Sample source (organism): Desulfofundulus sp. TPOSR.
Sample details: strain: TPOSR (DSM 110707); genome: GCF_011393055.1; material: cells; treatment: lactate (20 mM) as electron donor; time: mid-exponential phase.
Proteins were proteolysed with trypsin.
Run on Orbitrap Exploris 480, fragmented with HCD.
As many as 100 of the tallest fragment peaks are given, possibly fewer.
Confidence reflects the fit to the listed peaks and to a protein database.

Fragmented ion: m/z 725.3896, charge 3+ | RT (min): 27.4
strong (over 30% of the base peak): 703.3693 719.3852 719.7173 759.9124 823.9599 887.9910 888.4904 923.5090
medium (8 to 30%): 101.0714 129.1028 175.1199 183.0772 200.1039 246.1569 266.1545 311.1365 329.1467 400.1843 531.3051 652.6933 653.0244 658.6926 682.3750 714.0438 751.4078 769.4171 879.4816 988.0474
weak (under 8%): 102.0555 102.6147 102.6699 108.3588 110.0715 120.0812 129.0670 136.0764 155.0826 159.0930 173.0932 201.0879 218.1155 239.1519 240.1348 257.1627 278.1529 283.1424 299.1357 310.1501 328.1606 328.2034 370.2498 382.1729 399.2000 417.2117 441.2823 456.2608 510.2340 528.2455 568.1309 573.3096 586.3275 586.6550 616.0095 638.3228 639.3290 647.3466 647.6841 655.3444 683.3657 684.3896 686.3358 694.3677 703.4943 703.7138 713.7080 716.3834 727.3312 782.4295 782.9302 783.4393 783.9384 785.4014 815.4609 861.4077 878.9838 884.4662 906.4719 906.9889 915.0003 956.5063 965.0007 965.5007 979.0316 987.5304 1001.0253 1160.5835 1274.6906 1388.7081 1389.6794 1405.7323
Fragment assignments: y1 = 175.1199; y2 = 246.1569; y4 = 531.3051; y4++ = 266.1545; y10++ = 573.3096; y12 = 1405.7323; y12++ = 703.3693; y13++ = 759.9124; y14++ = 823.9599; y15++ = 887.9910; y16++ = 923.5090; y16+++ = 616.0095; y17++ = 987.5304; y17+++ = 658.6926; y18+++ = 682.3750; b2 = 201.0879; b3 = 329.1467; b4 = 400.1843; b5 = 528.2455; b7 = 769.4171; b10 = 1160.5835; b17++ = 965.0007; y7-NH3 = 785.4014; y8-NH3 = 884.4662; y12-NH3 = 1388.7081; y12-H2O++ = 694.3677; y15-H2O++ = 878.9838; y15-NH3++ = 879.4816; y16-NH3++ = 915.0003; y17-NH3++ = 979.0316; b2-H2O = 183.0772; b3-H2O = 311.1365; b4-H2O = 382.1729; b5-H2O = 510.2340; b6-H2O = 638.3228; b7-H2O = 751.4078; a1 = 102.0555; a2 = 173.0932; prec-H2O+++ = 719.3852; prec-NH3+++ = 719.7173; internal AQ = 200.1039; internal QK = 257.1627; internal QAQ = 328.1606; internal QKI = 370.2498; internal AQAQ = 399.2000; internal AQKI = 441.2823; internal QAQK = 456.2608; immonium Q = 101.0714; immonium Y = 136.0764; y15++ isotope = 888.4904; b17++ isotope = 965.5007
ID: EAQAQKIPYMLVVGDREAR (confidence 99%)
Formula: C94H156N28O29S
Theoretical neutral mass: 2173.1314 Da
Backbone bonds with an ion: 12 of 18
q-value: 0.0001
Order not shown by the fragments: P8-Y9, L11-D15, R16-E17